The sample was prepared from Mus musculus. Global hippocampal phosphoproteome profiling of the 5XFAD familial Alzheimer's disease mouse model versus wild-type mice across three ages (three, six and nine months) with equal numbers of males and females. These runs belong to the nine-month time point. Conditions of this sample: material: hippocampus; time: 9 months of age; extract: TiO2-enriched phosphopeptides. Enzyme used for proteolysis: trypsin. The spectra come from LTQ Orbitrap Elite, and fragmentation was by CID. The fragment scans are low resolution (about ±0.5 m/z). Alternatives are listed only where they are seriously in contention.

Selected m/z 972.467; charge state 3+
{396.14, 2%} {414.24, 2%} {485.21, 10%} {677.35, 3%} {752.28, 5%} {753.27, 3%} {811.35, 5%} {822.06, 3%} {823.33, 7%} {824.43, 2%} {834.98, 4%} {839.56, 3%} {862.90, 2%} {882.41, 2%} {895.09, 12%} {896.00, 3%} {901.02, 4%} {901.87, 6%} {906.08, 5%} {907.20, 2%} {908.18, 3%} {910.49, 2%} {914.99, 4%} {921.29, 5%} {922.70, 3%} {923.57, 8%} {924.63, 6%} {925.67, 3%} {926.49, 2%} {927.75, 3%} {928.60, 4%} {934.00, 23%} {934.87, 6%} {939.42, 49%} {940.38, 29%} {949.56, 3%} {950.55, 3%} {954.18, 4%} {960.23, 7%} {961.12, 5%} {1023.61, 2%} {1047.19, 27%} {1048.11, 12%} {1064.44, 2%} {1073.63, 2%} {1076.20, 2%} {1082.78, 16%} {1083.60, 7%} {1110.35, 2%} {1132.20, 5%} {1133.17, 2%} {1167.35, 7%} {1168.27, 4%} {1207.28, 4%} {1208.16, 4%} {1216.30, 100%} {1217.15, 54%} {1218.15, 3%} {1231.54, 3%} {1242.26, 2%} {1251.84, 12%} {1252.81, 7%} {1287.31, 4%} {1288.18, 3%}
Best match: AEAAAAPAVAPGPAQPGHVSPTPATTS(ph)PGEK
Match confidence: 60%
Alternatives: AEAAAAPAVAPGPAQPGHVS(ph)PTPATTSPGEK (10%); AEAAAAPAVAPGPAQPGHVSPTPATT(ph)SPGEK (5%); AEAAAAPAVAPGPAQPGHVSPTPAT(ph)TSPGEK (5%)
Protein: Numb-like protein (Numbl, O08919)
Neutral mass: 2914.379 Da
Peak assignments under the best match: 822.06 -> y16++ | 1047.19 -> y21++ | 1082.78 -> y22++ | 1132.20 -> y23++ | 1216.30 -> y25++ | 1251.84 -> y26++ | 1287.31 -> y27++ | 414.24 -> b5+ | 485.21 -> b6+ | 752.28 -> b9+ | 823.33 -> b10+ | 1023.61 -> b23++ | 396.14 -> b5-H2O+ | 939.42 -> parent-H3PO4+++ | 753.27 -> b9+ isotope | 824.43 -> b10+ isotope